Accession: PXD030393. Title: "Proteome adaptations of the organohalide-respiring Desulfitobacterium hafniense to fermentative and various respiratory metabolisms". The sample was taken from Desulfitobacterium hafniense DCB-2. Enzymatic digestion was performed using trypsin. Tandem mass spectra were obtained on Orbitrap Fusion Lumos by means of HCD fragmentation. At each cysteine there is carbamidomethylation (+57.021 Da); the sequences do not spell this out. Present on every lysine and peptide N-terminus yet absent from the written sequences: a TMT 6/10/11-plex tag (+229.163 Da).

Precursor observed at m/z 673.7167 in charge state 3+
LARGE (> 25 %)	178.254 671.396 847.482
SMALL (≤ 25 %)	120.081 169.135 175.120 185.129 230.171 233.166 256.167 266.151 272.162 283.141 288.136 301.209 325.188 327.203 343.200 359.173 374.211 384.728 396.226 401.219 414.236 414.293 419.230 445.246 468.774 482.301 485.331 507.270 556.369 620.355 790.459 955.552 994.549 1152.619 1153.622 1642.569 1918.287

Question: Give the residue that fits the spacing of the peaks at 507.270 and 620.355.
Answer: A residue mass of 113.084, that of leucine or isoleucine (L/I), matches the observed gap of 113.085.

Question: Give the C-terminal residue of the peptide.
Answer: Arginine (R).

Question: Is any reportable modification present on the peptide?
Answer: No.

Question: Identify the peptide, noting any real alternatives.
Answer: ALAADPVSAFGGIIAFNR (99%)

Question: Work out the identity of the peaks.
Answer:
ion	m/z
imm F	120.081
y1	175.120
internal-LA	185.129
intact tag	230.171
internal-LAA	256.167
b1	301.209
b2	414.293
b3	485.331
y4	507.270
b4	556.369
y5	620.355
b5	671.396
y7	790.459
y8	847.482
y9	994.549
y11	1152.619
y11 isotope	1153.622

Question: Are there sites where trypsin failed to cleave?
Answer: None.

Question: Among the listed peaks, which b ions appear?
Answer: b1, b2, b3, b4 and b5.

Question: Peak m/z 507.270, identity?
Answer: m/z 507.270 is labelled y4, which refers to the last 4 residues (AFNR), charge 1+.